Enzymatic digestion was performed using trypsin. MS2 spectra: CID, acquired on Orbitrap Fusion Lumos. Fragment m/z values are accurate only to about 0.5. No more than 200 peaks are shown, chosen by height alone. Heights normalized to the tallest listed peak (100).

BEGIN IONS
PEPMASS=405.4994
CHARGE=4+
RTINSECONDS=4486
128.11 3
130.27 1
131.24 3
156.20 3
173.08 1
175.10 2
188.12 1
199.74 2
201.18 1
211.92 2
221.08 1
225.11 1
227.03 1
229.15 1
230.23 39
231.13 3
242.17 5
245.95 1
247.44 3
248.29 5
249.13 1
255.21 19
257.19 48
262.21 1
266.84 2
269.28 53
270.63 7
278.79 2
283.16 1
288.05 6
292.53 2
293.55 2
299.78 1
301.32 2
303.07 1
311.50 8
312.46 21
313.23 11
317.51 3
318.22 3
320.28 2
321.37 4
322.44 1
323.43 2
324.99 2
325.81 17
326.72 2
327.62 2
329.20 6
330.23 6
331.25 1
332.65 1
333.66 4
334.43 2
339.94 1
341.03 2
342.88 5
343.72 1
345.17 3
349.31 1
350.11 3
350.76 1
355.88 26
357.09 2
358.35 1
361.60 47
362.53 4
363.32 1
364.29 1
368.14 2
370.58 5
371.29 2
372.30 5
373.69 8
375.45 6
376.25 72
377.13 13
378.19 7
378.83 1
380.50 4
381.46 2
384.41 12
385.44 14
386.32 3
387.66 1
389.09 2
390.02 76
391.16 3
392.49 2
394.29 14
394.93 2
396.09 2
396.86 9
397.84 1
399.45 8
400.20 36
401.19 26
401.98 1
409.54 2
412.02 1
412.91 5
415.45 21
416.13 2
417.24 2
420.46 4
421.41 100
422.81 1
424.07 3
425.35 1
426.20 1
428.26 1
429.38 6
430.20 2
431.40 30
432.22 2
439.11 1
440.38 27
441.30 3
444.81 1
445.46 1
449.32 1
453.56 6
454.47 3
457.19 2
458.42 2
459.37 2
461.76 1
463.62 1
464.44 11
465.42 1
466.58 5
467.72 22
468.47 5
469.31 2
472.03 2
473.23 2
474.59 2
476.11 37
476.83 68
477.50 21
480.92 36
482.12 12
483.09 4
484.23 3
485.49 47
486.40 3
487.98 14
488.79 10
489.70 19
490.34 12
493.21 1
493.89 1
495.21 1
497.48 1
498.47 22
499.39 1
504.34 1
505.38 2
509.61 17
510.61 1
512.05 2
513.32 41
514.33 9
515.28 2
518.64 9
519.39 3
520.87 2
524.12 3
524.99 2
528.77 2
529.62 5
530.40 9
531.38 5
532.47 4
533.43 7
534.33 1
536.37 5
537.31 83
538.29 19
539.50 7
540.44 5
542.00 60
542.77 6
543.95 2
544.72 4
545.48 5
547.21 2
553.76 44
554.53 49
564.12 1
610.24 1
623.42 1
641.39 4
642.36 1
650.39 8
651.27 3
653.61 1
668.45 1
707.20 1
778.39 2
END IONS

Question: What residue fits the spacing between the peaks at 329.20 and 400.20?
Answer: Observed difference: 71.00. Matching residue: alanine (A). Residue mass: 71.04.

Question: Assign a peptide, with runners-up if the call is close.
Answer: (tmt)-VAHIQTVQHK(tmt)
Posterior probability: 99%

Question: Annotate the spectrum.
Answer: 257.19 (y2++), 269.28 (b3++), 325.81 (b4++), 329.20 (b1), 361.60 (y7+++), 376.25 (y1), 377.13 (y1 M+1), 390.02 (b5++), 400.20 (b2), 415.45 (b9+++), 421.41 (y5++), 431.40 (b6-H2O++ or y9+++), 440.38 (b6++), 485.49 (y6++), 489.70 (b7++), 513.32 (y2), 514.33 (y2 M+1), 537.31 (b3), 538.29 (b3 M+1), 542.00 (y7++), 553.76 (b8++), 641.39 (y3), 642.36 (y3 M+1), 650.39 (b4), 651.27 (b4 M+1)

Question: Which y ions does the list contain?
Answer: y1, y2, y3, y5, y6 and y7.